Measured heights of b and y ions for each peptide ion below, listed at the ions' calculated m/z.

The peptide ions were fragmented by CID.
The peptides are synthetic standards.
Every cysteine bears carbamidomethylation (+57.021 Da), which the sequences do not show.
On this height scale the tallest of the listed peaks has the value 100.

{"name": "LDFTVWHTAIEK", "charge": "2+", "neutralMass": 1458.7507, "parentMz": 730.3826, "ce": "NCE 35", "peak_list": [[276.155,4,"y2"],[376.187,2,"b3"],[389.239,4,"y3"],[442.735,2,"y7(2+)"],[460.277,8,"y4"],[477.234,4,"b4"],[492.269,3,"y8(2+)"],[542.793,9,"y9(2+)"],[561.324,15,"y5"],[576.303,6,"b5"],[616.327,100,"y10(2+)"],[657.330,1,"b11(2+)"],[673.841,13,"y11(2+)"],[698.383,38,"y6"],[762.382,4,"b6"],[884.462,81,"y7"],[899.441,8,"b7"],[983.531,20,"y8"],[1000.489,4,"b8"],[1071.526,6,"b9"],[1084.579,11,"y9"],[1184.610,11,"b10"],[1231.647,3,"y10"],[1313.652,7,"b11"]]}

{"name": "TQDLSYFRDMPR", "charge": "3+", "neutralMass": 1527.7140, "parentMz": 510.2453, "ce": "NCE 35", "peak_list": [[230.114,8,"b2"],[345.140,3,"b3"],[403.212,2,"y3"],[492.740,4,"y7(2+)"],[536.256,10,"y8(2+)"],[592.798,12,"y9(2+)"],[650.311,100,"y10(2+)"],[714.340,4,"y11(2+)"]]}

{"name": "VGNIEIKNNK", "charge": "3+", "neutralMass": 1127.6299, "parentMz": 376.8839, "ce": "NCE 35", "peak_list": [[157.097,2,"b2"],[308.692,11,"y5(2+)"],[429.756,2,"y7(2+)"],[486.777,21,"y8(2+)"],[513.267,1,"b5"],[515.288,100,"y9(2+)"]]}

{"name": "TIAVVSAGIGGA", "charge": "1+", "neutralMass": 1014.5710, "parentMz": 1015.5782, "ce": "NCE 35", "peak_list": [[445.241,7,"y6"],[484.313,5,"b5"],[532.273,26,"y7"],[571.345,4,"b6"],[631.341,12,"y8"],[642.382,15,"b7"],[699.404,35,"b8"],[730.409,7,"y9"],[801.446,9,"y10"],[812.488,100,"b9"],[869.509,55,"b10"],[926.531,41,"b11"]]}

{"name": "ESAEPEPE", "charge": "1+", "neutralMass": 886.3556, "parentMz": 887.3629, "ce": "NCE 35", "peak_list": [[417.162,11,"b4"],[471.209,100,"y4"],[514.214,4,"b5"],[600.251,7,"y5"],[643.257,82,"b6"],[671.288,6,"y6"],[740.310,23,"b7"],[758.320,2,"y7"]]}

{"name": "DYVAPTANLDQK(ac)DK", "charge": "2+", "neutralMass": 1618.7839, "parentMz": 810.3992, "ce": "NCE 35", "peak_list": [[262.140,2,"y2"],[279.098,12,"b2"],[378.166,26,"b3"],[432.245,5,"y3"],[449.203,18,"b4"],[451.733,3,"y7(2+)"],[487.251,2,"y8(2+)"],[537.775,3,"y9(2+)"],[546.256,3,"b5"],[560.304,5,"y4"],[586.301,38,"y10(2+)"],[621.820,46,"y11(2+)"],[647.304,4,"b6"],[671.354,16,"y12(2+)"],[675.331,16,"y5"],[679.833,6,"b12(2+)"],[718.341,12,"b7"],[737.346,5,"b13(2+)"],[752.886,11,"y13(2+)"],[788.415,30,"y6"],[832.384,3,"b8"],[902.458,17,"y7"],[945.468,6,"b9"],[973.495,7,"y8"],[1060.495,3,"b10"],[1074.543,5,"y9"],[1171.595,100,"y10"],[1188.553,6,"b11"],[1242.632,29,"y11"],[1358.659,2,"b12"],[1473.686,5,"b13"]]}

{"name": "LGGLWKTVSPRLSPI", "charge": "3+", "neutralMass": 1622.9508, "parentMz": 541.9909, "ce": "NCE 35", "peak_list": [[171.113,1,"b2"],[228.134,2,"b3"],[229.155,12,"y2"],[316.187,2,"y3"],[341.218,5,"b4"],[378.724,1,"b7(2+)"],[385.232,7,"y7(2+)"],[428.258,10,"b8(2+)"],[429.271,4,"y4"],[434.766,2,"y8(2+)"],[471.774,4,"b9(2+)"],[485.290,2,"y9(2+)"],[520.300,4,"b10(2+)"],[527.298,9,"b5"],[598.351,3,"b11(2+)"],[642.377,25,"y11(2+)"],[655.393,9,"b6"],[682.425,16,"y6"],[698.409,100,"b13(2+)"],[727.430,30,"y13(2+)"],[746.935,12,"b14(2+)"],[756.440,30,"b7"],[769.457,23,"y7"],[855.509,5,"b8"],[868.525,1,"y8"],[942.541,1,"b9"]]}

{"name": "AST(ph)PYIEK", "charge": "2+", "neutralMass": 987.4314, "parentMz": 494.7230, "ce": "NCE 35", "peak_list": [[147.113,12,"y1"],[159.076,8,"b2"],[276.155,12,"y2"],[276.655,2,"y4(2+)"],[325.181,6,"y5(2+)"],[340.090,28,"b3"],[389.239,7,"y3"],[415.688,8,"y6(2+)"],[437.143,53,"b4"],[459.204,24,"y7(2+)"],[552.303,6,"y4"],[600.207,2,"b5"],[649.356,100,"y5"],[713.291,4,"b6"],[830.370,19,"y6"],[842.333,73,"b7"],[917.402,3,"y7"]]}

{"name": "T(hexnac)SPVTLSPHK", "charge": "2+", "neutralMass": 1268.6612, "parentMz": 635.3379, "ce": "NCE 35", "peak_list": [[284.172,2,"y2"],[341.698,2,"y6(2+)"],[381.224,14,"y3"],[392.166,4,"b2"],[439.758,100,"y8(2+)"],[468.257,34,"y4"],[483.274,2,"y9(2+)"],[581.341,18,"y5"],[588.288,10,"b4"],[682.388,18,"y6"],[781.457,2,"y7"],[802.419,5,"b6"],[878.509,34,"y8"],[889.451,1,"b7"],[1123.563,4,"b9"]]}